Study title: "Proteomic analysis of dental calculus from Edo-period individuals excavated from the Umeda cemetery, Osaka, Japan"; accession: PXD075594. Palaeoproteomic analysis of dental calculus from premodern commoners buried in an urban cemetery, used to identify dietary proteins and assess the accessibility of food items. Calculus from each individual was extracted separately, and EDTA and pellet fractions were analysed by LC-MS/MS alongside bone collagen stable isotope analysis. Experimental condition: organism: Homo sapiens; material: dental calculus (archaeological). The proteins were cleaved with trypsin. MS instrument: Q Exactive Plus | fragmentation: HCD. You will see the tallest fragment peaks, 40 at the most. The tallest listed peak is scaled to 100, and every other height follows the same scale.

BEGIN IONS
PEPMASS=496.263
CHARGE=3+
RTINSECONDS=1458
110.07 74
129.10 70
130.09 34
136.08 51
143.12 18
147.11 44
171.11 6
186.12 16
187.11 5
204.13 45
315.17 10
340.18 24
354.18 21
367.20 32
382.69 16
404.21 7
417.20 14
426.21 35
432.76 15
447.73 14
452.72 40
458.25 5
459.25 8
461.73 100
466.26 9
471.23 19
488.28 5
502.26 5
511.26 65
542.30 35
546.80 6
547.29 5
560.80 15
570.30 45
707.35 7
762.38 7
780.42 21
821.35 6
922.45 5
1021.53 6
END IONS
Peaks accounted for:
y1 +K	147.11
y2 +G	204.13
y3 +Y	367.20
y4 +V	466.26
y8	780.42
y9++ +H	459.25
b4	471.23
b5 +V	570.30
b6 +H	707.35
b6++	354.18
b7++ +G	382.69
b8++ +S	426.21
b9 +A	922.45
b9++	461.73
b10++ +V	511.26
b11++ +V	560.80
y1-H2O	129.10
y1-NH3	130.09
y2-H2O	186.12
y2-NH3	187.11
b8-H2O++	417.20
b9-H2O++	452.72
b10-H2O++	502.26
a5	542.30
internal AV-CO	143.12
internal AV	171.11
internal GSAV	315.17
Imm-H	110.07
Imm-Y	136.08
Candidates:
1) DRAQVHGSAVVYGK: high, 99%
Molecular formula: C64H103N21O20
Theoretical neutral mass: 1485.7688 Da
Intensity explained: 90%
Neutral mass: 1485.767 Da